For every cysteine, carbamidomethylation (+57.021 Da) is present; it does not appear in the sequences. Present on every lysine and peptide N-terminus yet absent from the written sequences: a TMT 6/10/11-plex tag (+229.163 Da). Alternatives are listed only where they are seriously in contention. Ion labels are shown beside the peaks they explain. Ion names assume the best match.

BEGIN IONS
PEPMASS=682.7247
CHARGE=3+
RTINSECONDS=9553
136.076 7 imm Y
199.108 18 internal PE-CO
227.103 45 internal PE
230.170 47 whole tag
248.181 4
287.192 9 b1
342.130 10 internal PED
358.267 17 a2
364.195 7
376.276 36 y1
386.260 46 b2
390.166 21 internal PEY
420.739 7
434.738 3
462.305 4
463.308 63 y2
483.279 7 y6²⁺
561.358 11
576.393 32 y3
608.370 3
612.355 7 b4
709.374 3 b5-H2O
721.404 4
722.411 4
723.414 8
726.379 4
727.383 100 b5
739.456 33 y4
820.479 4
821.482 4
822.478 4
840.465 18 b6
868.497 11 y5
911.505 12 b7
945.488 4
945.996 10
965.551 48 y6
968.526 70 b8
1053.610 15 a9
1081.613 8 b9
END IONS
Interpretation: GVPEDLAGLPEYLSK (very strong, 99%)
Monoisotopic mass: 2045.1451 Da | Matched intensity: 89% | Bond coverage: 13 of 14 | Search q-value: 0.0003 | Source protein: Transient receptor potential cation channel subfamily V member 2 (TRPV2, Q9Y5S1) | Position in protein: 86-100 | Species: Homo sapiens | Residues whose order the peaks leave open: P3-E4

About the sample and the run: Sample source (organism): Homo sapiens. Sample details: material: lung tissue; clinical group: never-smoker lung adenocarcinoma without EGFR or ALK alteration; extract: tryptic peptides, high-pH reversed-phase fraction, global proteome; fraction: 12. Protein cleavage by trypsin. Recorded with HCD fragmentation (instrument: Q Exactive).